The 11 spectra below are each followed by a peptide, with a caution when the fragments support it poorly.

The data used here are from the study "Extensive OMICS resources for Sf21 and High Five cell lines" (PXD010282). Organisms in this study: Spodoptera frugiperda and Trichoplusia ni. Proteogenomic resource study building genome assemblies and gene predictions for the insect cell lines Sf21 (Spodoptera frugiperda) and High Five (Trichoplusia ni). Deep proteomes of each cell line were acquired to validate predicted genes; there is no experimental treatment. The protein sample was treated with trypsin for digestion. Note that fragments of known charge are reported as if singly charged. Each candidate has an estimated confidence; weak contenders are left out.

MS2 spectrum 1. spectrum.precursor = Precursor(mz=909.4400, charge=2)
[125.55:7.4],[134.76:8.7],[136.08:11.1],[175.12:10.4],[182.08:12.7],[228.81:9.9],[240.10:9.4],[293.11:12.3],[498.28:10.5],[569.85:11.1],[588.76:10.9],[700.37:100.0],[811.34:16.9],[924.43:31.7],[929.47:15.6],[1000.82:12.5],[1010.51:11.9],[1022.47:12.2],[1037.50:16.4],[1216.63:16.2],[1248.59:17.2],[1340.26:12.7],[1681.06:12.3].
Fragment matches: nothing assigned
Possible peptides: not identified
Observed mass: 1816.865 Da

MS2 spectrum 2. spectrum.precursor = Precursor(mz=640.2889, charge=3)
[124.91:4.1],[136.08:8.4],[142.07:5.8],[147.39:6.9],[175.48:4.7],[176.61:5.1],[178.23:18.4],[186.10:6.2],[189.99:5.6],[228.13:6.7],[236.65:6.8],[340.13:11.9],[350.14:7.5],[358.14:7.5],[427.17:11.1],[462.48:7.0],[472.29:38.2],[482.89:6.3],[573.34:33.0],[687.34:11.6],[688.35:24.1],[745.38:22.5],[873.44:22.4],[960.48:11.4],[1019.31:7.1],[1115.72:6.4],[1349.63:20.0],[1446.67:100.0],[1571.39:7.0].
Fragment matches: nothing assigned
Possible peptides: unidentified
Observed mass: 1917.845 Da

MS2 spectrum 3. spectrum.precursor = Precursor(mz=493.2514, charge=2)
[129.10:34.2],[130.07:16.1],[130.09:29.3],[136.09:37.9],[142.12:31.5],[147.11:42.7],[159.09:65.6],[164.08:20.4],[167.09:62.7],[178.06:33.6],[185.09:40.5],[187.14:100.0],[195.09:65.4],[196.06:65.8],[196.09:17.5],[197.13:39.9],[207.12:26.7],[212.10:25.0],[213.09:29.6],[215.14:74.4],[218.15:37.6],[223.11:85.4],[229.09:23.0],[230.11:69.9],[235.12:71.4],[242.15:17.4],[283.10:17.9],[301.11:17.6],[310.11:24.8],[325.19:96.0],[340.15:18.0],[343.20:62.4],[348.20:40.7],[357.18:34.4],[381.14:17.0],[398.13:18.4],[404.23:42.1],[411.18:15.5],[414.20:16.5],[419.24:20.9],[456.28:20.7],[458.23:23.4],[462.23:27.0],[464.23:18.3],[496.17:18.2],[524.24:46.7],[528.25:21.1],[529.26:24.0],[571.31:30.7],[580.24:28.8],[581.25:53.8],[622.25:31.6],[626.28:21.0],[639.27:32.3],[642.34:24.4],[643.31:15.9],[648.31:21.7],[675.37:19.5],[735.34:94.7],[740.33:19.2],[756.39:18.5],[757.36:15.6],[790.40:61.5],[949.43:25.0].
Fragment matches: 230.11 (y2), 643.31 (y6), 215.14 (b2), 343.20 (b3), 456.28 (b4), 571.31 (b5), 642.34 (b6), 756.39 (b7), 212.10 (y2-H2O), 213.09 (y2-NH3), 626.28 (y6-NH3), 197.13 (b2-H2O), 325.19 (b3-H2O), 187.14 (a2), 301.11 (int DAN), 357.18 (int QLD), 414.20 (int LDAN), 458.23 (int TQLD)
Possible peptides:
1. ITQLDANNP (80%)
2. none of these (20%)
Observed mass: 984.488 Da

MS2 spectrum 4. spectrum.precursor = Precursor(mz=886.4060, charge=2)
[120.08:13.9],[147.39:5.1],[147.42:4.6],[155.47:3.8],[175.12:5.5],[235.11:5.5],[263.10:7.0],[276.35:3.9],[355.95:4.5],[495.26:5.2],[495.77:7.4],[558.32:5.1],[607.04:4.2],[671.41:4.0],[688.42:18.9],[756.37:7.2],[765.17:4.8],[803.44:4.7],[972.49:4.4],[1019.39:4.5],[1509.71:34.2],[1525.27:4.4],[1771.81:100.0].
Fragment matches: 175.12 (y1), 688.42 (y5), 803.44 (y6), 495.26 (y8²⁺), 1509.71 (y13), 263.10 (b2), 558.32 (y4-NH3), 671.41 (y5-NH3), 972.49 (y8-NH3), 235.11 (a2), 1771.81 (p), 120.08 (imm. F)
Possible peptides:
1. FDFSGNDADDLPFRR (90%)
Theoretical neutral mass: 1770.7962 Da; Observed mass: 1770.797 Da; Residues the ladder does not order: F1-D2, F3-D7, A8-D9, L11-R14

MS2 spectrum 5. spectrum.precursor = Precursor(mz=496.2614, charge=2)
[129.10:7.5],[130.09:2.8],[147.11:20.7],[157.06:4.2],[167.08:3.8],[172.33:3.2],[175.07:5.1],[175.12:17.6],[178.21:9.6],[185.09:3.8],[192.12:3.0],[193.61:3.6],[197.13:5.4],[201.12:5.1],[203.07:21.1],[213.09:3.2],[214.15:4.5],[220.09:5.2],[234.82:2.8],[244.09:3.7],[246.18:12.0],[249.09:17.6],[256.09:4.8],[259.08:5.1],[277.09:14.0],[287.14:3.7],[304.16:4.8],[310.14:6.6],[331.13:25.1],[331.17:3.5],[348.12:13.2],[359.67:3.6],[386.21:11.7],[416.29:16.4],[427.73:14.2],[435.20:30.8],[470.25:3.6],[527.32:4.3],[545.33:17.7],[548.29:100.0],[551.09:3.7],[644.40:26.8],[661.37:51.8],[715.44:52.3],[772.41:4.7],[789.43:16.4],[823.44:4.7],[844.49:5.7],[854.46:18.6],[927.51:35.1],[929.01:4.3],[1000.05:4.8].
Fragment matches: 147.11 (y1), 246.18 (y2), 416.29 (y4), 545.33 (y5), 644.40 (y6), 715.44 (y7), 844.49 (y8), 277.09 (b2), 348.12 (b3), 129.10 (y1-H2O), 130.09 (y1-NH3), 527.32 (y5-H2O), 213.09 (b2-CH4SO), 259.08 (b2-H2O), 249.09 (a2)
Possible peptides:
1. M(ox)EAVEGLVK (98%)
Theoretical neutral mass: 990.5056 Da; Observed mass: 990.508 Da; Residues the ladder does not order: G6-L7

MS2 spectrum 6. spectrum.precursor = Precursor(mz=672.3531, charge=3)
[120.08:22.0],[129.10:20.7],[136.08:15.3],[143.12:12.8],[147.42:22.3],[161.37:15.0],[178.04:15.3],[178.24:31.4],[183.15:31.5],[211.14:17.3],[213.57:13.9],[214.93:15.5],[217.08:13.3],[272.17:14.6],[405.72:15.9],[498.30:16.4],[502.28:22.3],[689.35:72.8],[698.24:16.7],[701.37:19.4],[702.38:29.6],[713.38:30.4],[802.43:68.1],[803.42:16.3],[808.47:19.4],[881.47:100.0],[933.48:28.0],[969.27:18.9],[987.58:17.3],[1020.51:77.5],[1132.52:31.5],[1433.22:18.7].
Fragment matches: nothing assigned
Possible peptides: no confident match
Observed mass: 2014.037 Da

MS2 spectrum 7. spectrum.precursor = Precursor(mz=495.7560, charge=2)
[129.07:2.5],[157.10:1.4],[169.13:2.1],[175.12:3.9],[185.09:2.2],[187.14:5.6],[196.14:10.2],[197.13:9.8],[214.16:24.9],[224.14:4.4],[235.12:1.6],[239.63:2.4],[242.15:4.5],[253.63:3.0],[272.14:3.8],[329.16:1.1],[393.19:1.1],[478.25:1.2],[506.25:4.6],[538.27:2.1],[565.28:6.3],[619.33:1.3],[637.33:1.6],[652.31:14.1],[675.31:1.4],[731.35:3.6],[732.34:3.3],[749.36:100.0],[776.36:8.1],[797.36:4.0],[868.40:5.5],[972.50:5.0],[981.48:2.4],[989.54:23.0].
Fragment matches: 175.12 (y1), 393.19 (y3), 565.28 (y5), 652.31 (y6), 749.36 (y7), 242.15 (b2), 731.35 (y7-H2O), 732.34 (y7-NH3), 224.14 (b2-H2O), 214.16 (a2), 157.10 (int PS-CO), 185.09 (int PS)
Possible peptides:
1. QIPSATSMR (95%)
Theoretical neutral mass: 989.4964 Da; Observed mass: 989.497 Da; Residues the ladder does not order: Q1-I2, A5-T6, S7-M8

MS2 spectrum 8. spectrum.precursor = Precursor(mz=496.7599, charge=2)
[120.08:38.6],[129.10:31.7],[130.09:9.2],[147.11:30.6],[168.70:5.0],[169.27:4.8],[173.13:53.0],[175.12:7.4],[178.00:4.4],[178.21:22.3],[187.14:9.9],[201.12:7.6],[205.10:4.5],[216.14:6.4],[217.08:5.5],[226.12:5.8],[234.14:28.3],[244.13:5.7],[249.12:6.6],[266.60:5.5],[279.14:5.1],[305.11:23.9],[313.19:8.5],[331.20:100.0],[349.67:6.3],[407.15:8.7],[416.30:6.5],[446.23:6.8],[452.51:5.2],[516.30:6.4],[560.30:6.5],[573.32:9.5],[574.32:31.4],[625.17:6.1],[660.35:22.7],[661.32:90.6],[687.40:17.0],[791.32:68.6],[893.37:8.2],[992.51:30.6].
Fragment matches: nothing assigned
Possible peptides: no confident match
Observed mass: 991.505 Da

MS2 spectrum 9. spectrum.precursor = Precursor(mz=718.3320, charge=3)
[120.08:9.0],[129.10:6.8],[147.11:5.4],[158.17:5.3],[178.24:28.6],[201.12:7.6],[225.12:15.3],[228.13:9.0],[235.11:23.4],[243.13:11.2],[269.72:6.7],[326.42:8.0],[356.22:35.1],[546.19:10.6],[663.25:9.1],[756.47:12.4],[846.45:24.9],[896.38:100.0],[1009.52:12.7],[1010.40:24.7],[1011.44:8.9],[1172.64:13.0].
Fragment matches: nothing assigned
Possible peptides: unknown
Observed mass: 2151.974 Da

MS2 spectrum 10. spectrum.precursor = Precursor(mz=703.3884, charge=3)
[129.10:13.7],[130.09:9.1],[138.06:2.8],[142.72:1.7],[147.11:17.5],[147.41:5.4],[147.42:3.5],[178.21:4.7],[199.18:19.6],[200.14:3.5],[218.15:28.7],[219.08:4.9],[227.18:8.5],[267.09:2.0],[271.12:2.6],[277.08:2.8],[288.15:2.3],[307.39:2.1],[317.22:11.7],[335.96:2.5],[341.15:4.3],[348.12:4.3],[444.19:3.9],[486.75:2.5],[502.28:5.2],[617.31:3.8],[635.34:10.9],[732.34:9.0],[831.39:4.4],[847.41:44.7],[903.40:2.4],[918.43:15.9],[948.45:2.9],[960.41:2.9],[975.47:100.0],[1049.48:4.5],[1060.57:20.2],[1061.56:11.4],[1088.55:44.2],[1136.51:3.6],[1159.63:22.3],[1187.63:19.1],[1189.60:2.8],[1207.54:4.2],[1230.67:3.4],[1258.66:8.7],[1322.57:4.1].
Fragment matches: nothing assigned
Possible peptides: unassigned
Observed mass: 2107.143 Da

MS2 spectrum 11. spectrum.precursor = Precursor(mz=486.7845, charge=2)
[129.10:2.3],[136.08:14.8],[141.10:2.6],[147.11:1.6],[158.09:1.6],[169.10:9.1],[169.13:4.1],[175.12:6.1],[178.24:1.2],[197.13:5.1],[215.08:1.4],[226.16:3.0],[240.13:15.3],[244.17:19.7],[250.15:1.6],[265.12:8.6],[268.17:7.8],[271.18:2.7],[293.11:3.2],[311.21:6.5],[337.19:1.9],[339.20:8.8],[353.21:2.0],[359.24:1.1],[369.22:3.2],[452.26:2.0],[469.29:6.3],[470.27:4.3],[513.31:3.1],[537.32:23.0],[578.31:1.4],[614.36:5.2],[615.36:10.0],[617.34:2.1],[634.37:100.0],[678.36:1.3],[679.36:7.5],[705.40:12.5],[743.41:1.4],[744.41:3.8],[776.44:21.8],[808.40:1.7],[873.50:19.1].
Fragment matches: nothing assigned
Possible peptides: unidentified
Observed mass: 971.554 Da